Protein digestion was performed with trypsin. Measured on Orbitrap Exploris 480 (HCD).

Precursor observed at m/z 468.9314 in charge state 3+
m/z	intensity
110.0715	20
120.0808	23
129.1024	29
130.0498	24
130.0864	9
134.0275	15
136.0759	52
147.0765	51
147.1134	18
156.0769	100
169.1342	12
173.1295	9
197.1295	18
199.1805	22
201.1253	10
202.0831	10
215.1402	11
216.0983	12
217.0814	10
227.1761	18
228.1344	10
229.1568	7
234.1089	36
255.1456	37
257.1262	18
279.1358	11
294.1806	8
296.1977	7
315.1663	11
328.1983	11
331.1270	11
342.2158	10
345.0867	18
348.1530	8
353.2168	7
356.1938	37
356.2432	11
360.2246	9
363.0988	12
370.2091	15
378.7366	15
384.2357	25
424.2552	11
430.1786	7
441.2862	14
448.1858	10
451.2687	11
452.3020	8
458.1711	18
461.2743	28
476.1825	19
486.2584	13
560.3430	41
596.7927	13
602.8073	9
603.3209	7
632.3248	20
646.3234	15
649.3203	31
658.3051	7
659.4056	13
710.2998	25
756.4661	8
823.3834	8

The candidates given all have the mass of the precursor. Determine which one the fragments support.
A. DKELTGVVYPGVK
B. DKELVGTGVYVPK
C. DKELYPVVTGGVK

Chosen: C (DKELYPVVTGGVK). b and y ions matched to peaks: 2 for A, 2 for B and 9 for C.

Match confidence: 99%
Ions assigned:
- y1-H2O, 129.1024
- y1-NH3, 130.0864
- imm Y, 136.0759
- y1, 147.1134
- TGG internal, 216.0983
- y2-NH3, 229.1568
- PVV internal, 296.1977
- VTGG internal, 315.1663
- y4-H2O, 342.2158
- y4, 360.2246
- y8^2, 378.7366
- y5, 461.2743
- b4, 486.2584
- y6, 560.3430
- b5, 649.3203
- y7, 659.4056
- y8, 756.4661